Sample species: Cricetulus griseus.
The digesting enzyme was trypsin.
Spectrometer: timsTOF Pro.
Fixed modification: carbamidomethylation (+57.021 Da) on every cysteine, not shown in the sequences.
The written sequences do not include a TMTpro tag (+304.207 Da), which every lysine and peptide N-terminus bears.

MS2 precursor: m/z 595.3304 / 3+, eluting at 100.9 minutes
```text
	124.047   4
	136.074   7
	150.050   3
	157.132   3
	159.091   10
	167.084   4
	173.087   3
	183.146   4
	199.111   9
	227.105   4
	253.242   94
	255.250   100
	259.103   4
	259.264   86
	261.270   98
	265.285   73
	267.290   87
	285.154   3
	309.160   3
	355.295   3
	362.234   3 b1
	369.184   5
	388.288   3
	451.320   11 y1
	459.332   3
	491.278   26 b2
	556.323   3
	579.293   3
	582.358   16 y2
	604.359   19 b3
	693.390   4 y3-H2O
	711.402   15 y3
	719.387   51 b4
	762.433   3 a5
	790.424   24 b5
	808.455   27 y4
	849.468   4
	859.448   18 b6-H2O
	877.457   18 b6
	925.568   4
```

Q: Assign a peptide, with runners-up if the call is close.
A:
#1 GEIDASVPEMK [almost certain]

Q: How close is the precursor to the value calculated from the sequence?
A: Theoretical m/z 595.3300; mass error +0.6 ppm.